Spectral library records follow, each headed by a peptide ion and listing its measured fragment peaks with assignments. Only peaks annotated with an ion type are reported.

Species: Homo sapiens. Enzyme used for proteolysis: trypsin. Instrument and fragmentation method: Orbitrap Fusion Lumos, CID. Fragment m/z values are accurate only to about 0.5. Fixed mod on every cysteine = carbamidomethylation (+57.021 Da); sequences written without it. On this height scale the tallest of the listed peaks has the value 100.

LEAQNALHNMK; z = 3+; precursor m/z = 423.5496
```
243.29 10 (b2)
405.37 10 (y7-H2O^2+)
478.55 2 (y8^2+)
514.16 100 (y9^2+)
529.28 3 (y4)
556.34 2 (b5)
578.72 26 (y10^2+)
627.34 1 (b6)
642.35 2 (y5)
827.45 1 (y7)
```
Reliability: 99%

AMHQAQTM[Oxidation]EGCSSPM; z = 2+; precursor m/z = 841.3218
```
247.15 24 (y2)
334.35 8 (y3)
539.31 6 (b5)
581.35 7 (y5)
667.35 23 (b6)
668.44 13 (b6 M+1)
718.53 27 (b13^2+)
768.50 21 (b7)
769.39 10 (b7 M+1)
832.26 50 (parent-H2O^2+)
914.33 6 (y8)
915.48 22 (b8)
916.56 12 (b8 M+1)
1015.43 16 (y9)
1044.54 15 (b9)
1045.54 12 (b9 M+1)
1101.54 7 (b10)
1143.56 6 (y10)
1261.63 22 (b11)
1262.60 11 (b11 M+1)
1348.59 17 (b12)
1349.62 10 (b12 M+1)
1417.58 30 (b13-H2O)
1435.63 100 (b13)
1436.64 77 (b13 M+1)
```
Reliability: 99%

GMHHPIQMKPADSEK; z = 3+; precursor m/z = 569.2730
```
308.24 18 (b3-H2O)
326.25 14 (b3)
363.31 24 (y3)
401.49 14 (b7^2+)
463.30 19 (b4)
506.98 100 (y13^3+)
517.41 15 (y9^2+)
530.87 23 (b9^2+)
549.26 15 (y5)
622.38 49 (y11^2+)
646.40 73 (y6)
647.37 25 (y6 M+1)
672.59 44 (b12^2+)
690.86 31 (y12^2+)
759.58 16 (y13^2+)
780.62 20 (b14^2+)
801.45 10 (b7)
905.51 8 (y8)
932.50 19 (b8)
933.51 11 (b8 M+1)
```
Reliability: 99%